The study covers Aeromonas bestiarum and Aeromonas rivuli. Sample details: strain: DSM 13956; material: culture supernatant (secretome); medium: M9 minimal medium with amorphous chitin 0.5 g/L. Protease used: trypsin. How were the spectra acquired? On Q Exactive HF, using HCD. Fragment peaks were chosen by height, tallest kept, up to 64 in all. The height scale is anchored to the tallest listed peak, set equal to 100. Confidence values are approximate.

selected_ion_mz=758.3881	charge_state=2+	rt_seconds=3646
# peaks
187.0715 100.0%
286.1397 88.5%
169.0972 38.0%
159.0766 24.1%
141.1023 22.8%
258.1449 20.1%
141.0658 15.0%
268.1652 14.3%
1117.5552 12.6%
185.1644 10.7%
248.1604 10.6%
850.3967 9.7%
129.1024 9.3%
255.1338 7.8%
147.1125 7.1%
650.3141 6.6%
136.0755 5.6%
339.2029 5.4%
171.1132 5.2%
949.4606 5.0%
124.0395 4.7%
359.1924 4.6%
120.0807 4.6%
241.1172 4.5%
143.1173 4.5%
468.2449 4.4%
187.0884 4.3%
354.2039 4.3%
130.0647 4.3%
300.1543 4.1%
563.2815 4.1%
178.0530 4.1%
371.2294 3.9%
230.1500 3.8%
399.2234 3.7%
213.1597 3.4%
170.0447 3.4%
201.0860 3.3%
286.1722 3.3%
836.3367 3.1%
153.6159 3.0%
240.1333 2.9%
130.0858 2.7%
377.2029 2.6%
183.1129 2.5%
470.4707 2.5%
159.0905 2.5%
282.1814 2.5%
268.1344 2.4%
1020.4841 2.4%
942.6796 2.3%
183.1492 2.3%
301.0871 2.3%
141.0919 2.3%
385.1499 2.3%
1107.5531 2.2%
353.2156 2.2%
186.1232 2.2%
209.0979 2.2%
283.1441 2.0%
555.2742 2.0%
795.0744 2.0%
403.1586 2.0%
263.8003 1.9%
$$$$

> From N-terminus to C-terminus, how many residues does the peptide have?
The peptide has 14 residues.

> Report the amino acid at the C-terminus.
K, that is, lysine.

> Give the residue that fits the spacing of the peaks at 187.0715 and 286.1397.
Delta = 99.0682; match: valine (V) (residue mass 99.0684).

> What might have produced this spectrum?
GEVLPAVAESWETK
Certainty: secure
Lower-ranked matches: none

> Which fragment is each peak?
  187.0715 b2
  286.1397 b3
  169.0972 internal PA
  159.0766 a2
  141.1023 internal PA-CO
  258.1449 a3
  268.1652 internal PAV
  1117.5552 y10
  185.1644 internal VL-CO
  248.1604 y2
  850.3967 y7
  129.1024 y1-H2O
  147.1125 y1
  650.3141 y5
  339.2029 internal PAVA
  171.1132 internal AV
  949.4606 y8
  359.1924 y3-H2O
  143.1173 internal AV-CO
  468.2449 internal PAVAE
  300.1543 internal VAE
  563.2815 y4
  371.2294 a4
  230.1500 y2-H2O
  399.2234 b4
  213.1597 internal VL
  201.0860 internal AE
  130.0858 y1-NH3
  377.2029 y3
  159.0905 immonium W
  282.1814 internal LPA
  385.1499 internal ESW-H2O
  555.2742 internal PAVAES
  403.1586 internal ESW

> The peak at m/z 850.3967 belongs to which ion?
The peak at m/z 850.3967 is the ion y7, which here means the last 7 residues (AESWETK), charge 1+.